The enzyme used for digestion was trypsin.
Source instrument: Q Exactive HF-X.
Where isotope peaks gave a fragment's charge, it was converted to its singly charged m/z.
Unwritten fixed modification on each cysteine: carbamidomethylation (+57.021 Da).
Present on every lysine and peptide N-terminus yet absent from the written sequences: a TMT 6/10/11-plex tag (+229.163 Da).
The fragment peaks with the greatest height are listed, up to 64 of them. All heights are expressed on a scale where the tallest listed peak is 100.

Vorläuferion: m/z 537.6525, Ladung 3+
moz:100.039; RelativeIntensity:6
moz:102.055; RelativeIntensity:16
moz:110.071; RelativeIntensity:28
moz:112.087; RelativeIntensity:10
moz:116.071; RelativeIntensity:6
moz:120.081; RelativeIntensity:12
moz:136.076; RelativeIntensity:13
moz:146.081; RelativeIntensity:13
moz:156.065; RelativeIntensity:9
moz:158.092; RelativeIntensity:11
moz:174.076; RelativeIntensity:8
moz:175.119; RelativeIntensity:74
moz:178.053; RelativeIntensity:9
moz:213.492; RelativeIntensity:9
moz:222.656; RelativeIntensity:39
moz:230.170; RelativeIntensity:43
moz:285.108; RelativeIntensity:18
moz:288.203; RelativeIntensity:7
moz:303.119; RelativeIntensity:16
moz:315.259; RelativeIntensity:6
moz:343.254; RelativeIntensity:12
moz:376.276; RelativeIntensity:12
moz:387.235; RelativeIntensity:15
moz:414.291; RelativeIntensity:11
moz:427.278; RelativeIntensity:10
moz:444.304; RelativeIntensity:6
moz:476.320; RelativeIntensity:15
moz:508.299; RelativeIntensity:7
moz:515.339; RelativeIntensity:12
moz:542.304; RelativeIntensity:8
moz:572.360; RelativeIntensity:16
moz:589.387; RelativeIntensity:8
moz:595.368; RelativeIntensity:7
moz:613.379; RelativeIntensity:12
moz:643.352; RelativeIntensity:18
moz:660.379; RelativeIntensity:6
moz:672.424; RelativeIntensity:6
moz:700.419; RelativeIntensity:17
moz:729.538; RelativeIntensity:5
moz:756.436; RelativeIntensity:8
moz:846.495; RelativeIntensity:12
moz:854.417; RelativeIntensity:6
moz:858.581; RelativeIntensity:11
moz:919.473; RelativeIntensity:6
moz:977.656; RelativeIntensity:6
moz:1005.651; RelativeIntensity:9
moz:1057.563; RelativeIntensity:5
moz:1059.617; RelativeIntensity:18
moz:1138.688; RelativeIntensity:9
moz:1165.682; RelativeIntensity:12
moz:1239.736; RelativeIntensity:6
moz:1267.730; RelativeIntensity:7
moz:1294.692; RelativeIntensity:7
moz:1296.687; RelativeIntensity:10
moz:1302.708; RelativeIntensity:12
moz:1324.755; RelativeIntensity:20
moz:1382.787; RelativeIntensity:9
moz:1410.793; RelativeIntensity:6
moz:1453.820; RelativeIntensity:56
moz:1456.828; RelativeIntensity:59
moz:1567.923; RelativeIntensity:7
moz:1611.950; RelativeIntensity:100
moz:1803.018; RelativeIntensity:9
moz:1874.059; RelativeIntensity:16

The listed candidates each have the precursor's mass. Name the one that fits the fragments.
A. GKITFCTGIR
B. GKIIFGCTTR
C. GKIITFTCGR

Selected: A, GKITFCTGIR.

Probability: 0.99
Interpreted peaks:
112.087	Imm-R-NH3
120.081	Imm-F
158.092	y1-NH3
175.119	y1
230.170	whole tag
288.203	y2
729.538	a3
854.417	y7
858.581	b4
977.656	a5
1005.651	b5
1165.682	b6
1324.755	y9